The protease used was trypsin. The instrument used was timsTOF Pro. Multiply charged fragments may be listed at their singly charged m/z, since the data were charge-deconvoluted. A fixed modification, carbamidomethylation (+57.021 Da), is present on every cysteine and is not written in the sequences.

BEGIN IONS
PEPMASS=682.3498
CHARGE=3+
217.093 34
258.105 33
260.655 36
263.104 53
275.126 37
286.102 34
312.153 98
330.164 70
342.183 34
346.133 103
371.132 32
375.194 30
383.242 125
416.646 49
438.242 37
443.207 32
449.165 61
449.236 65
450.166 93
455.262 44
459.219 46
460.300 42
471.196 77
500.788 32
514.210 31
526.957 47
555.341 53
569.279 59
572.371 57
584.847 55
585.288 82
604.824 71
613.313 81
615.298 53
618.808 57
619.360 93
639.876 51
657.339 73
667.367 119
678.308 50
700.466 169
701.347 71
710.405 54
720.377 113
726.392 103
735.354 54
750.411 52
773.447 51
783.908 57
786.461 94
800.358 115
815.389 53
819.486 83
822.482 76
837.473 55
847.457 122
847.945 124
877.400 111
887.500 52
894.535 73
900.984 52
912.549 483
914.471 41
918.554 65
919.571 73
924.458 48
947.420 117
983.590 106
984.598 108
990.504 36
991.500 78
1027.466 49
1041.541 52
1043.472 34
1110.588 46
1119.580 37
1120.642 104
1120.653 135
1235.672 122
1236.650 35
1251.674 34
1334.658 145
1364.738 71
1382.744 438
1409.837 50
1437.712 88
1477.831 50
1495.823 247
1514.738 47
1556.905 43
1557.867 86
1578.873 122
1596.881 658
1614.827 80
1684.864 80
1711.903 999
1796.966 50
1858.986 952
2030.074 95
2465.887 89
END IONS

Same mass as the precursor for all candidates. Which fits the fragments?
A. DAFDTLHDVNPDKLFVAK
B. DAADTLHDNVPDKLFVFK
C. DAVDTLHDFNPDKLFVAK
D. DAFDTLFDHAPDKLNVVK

DAFDTLFDHAPDKLNVVK, labeled D.

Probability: 0.99
Labelled peaks: 572.371 y5, 700.466 y6, 912.549 y8, 983.590 y9, 1120.642 y10, 1235.672 y11, 1382.744 y12, 1495.823 y13, 1596.881 y14, 1711.903 y15, 1858.986 y16, 449.165 b4, 555.341 y5-NH3, 894.535 y8-H2O, 1364.738 y12-H2O, 1477.831 y13-H2O, 1578.873 y14-H2O, 847.457 y15-H2O++, 847.945 y15-NH3++, 263.104 internal FD, 312.153 internal DTL-H2O, 330.164 internal DTL, 471.196 internal FDHA, 984.598 y9 iso1